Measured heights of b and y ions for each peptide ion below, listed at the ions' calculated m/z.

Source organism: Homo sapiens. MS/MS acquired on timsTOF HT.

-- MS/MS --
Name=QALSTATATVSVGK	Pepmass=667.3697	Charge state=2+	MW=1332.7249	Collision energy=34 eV
# mz	int	ion
303.203	795	y3
313.187	825	b3
390.235	795	y4
489.303	606	y5
661.388	1000	y7
762.436	511	y8
833.473	715	y9
934.520	767	y10
1021.552	365	y11
1205.674	299	y13

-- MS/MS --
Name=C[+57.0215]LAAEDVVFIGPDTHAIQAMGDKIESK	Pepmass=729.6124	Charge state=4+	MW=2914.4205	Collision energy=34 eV
# mz	int	ion
345.159	1000	b3
363.187	670	y3
660.266	623	b6
759.334	309	b7
858.403	761	b8
870.933	277	y16++
899.444	601	y17++
907.455	223	y8
955.986	330	y18++
978.492	431	y9
1005.471	234	b9
1029.520	505	y19++
1079.054	542	y20++

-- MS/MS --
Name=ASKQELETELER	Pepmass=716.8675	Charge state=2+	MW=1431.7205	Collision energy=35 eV
# mz	int	ion
287.171	718	b3
415.230	724	b4
544.273	957	b5
657.357	319	b6
776.378	1000	y6
1018.505	552	y8
1146.564	423	y9

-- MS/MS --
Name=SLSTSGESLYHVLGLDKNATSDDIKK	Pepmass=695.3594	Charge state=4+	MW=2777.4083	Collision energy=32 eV
# mz	int	ion
201.123	775	b2
388.292	1000	y3
560.304	961	y10++
617.817	795	y11++
674.359	429	y12++
702.870	532	y13++
705.378	268	y6
759.412	317	y14++
877.463	122	y8
877.476	385	y16++
991.505	463	y9
1059.066	302	y19++
1152.098	239	y21++
1195.614	620	y22++

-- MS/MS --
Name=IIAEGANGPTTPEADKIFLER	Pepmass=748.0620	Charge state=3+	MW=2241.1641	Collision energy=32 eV
# mz	int	ion
227.175	785	b2
844.436	355	y15++
879.955	1000	y16++
908.465	878	y17++
920.520	374	y7
1008.505	785	y19++
1065.047	851	y20++

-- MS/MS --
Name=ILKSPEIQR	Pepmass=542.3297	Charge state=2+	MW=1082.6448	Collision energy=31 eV
# mz	int	ion
545.304	561	y4
642.357	832	y5
729.389	1000	y6
857.484	935	y7
970.568	393	y8

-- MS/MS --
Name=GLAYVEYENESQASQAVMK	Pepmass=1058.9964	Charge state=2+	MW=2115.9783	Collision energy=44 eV
# mz	int	ion
377.222	392	y3
576.317	139	y5
663.349	335	y6
734.387	1000	y7
862.445	227	y8
925.430	160	b8
949.477	247	y9
1168.516	417	b10
1192.563	495	y11

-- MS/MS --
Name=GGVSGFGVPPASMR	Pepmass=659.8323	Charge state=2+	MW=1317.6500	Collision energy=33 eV
# mz	int	ion
301.151	241	b4
505.241	126	b6
562.262	109	b7
658.334	1000	y6
661.330	151	b8
757.403	157	y7
814.424	277	y8
1105.546	126	y11
1144.546	137	b13

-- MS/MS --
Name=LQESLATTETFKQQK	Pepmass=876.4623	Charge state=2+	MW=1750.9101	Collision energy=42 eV
# mz	int	ion
371.193	408	b3
531.325	460	y4
571.309	1000	b5
908.484	661	y7
1009.531	287	y8
1110.579	414	y9
1181.616	489	y10
1381.732	351	y12

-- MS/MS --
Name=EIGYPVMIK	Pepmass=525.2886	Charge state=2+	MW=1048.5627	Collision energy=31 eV
# mz	int	ion
391.237	626	y3
490.306	747	y4
587.359	787	y5
750.422	453	y6
807.443	1000	y7
920.527	178	y8